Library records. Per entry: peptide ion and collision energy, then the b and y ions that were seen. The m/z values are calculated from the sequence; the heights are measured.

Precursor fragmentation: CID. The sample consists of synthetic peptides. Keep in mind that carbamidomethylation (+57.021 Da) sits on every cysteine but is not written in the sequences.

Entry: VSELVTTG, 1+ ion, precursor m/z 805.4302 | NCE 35
#1 316.150|33 [b3]
#2 377.203|33 [y4]
#3 429.234|410 [b4]
#4 490.287|49 [y5]
#5 528.303|1000 [b5]
#6 619.330|197 [y6]
#7 629.350|361 [b6]
#8 730.398|508 [b7]

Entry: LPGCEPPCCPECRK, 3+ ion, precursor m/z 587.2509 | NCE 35
#1 211.144|27 [b2]
#2 345.174|54 [y5^2]
#3 425.189|54 [y6^2]
#4 428.196|27 [b4]
#5 463.245|54 [y3]
#6 553.731|54 [y8^2]
#7 557.239|189 [b5]
#8 602.257|703 [y9^2]
#9 654.292|54 [b6]
#10 666.778|135 [y10^2]
#11 689.340|243 [y5]
#12 746.794|135 [y11^2]
#13 775.304|1000 [y12^2]
#14 823.831|351 [y13^2]
#15 849.371|54 [y6]
#16 911.375|54 [b8]

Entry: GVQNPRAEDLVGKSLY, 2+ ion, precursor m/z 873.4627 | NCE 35
#1 285.156|20 [b3]
#2 382.197|10 [y3]
#3 399.199|20 [b4]
#4 510.292|50 [y4]
#5 540.775|40 [b10^2]
#6 567.314|230 [y5]
#7 590.309|40 [b11^2]
#8 618.820|30 [b12^2]
#9 652.353|40 [b6]
#10 666.382|70 [y6]
#11 674.367|60 [y12^2]
#12 682.868|60 [b13^2]
#13 723.390|30 [b7]
#14 726.384|730 [b14^2]
#15 731.388|50 [y13^2]
#16 779.466|170 [y7]
#17 782.926|600 [b15^2]
#18 795.418|70 [y14^2]
#19 852.432|120 [b8]
#20 894.493|30 [y8]
#21 967.459|460 [b9]
#22 1023.536|40 [y9]
#23 1080.543|320 [b10]
#24 1094.573|20 [y10]
#25 1179.612|1000 [b11]
#26 1236.633|280 [b12]
#27 1347.727|80 [y12]
#28 1364.728|110 [b13]
#29 1461.770|30 [y13]

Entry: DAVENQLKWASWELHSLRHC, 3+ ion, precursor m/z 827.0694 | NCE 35
#1 286.140|54 [b3]
#2 316.107|151 [y2]
#3 405.195|215 [y6^2]
#4 415.182|43 [b4]
#5 461.737|172 [y7^2]
#6 472.209|161 [y3]
#7 526.259|54 [y8^2]
#8 529.225|32 [b5]
#9 542.775|22 [b9^2]
#10 578.293|32 [b10^2]
#11 585.293|236 [y4]
#12 619.298|129 [y9^2]
#13 621.809|43 [b11^2]
#14 657.284|97 [b6]
#15 662.814|258 [y10^2]
#16 672.325|871 [y5]
#17 698.333|258 [y11^2]
#18 714.849|43 [b12^2]
#19 770.368|194 [b7]
#20 779.370|65 [b13^2]
#21 791.373|1000 [y12^2]
#22 809.384|828 [y6]
#23 835.912|11 [b14^2]
#24 855.420|516 [y13^2]
#25 898.463|54 [b8]
#26 904.442|258 [b15^2]
#27 911.962|505 [y14^2]
#28 922.468|355 [y7]
#29 947.958|183 [b16^2]
#30 975.991|226 [y15^2]
#31 1004.500|65 [b17^2]
#32 1033.013|828 [y16^2]
#33 1051.510|172 [y8]
#34 1082.550|613 [b18^2]
#35 1084.542|107 [b9]
#36 1097.534|881 [y17^2]
#37 1147.068|161 [y18^2]
#38 1151.080|451 [b19^2]
#39 1155.579|140 [b10]
#40 1237.589|65 [y9]
#41 1242.611|86 [b11]
#42 1324.621|97 [y10]
#43 1395.659|65 [y11]
#44 1428.691|32 [b12]
#45 1557.733|65 [b13]
#46 1581.738|32 [y12]
#47 1670.817|65 [b14]

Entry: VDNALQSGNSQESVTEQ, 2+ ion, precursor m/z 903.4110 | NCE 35
#1 276.119|20 [y2]
#2 329.146|20 [b3]
#3 377.167|560 [y3]
#4 400.183|80 [b4]
#5 476.235|60 [y4]
#6 513.267|280 [b5]
#7 563.267|210 [y5]
#8 641.325|550 [b6]
#9 692.310|170 [y6]
#10 728.357|90 [b7]
#11 785.379|50 [b8]
#12 820.368|140 [y7]
#13 986.454|80 [b10]
#14 1021.443|100 [y9]
#15 1078.465|270 [y10]
#16 1114.512|240 [b11]
#17 1165.497|1000 [y11]
#18 1243.555|300 [b12]
#19 1293.555|490 [y12]
#20 1330.587|40 [b13]
#21 1406.639|120 [y13]
#22 1429.655|760 [b14]
#23 1477.677|20 [y14]
#24 1530.703|210 [b15]
#25 1659.746|290 [b16]

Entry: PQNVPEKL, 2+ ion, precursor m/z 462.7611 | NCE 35
#1 226.119|320 [b2]
#2 243.650|40 [y4^2]
#3 260.197|180 [y2]
#4 340.162|180 [b3]
#5 389.239|80 [y3]
#6 397.214|150 [b7^2]
#7 414.235|40 [y7^2]
#8 439.230|1000 [b4]
#9 486.292|760 [y4]
#10 536.283|30 [b5]
#11 585.361|100 [y5]
#12 665.325|390 [b6]
#13 699.404|440 [y6]
#14 793.420|120 [b7]
#15 827.462|70 [y7]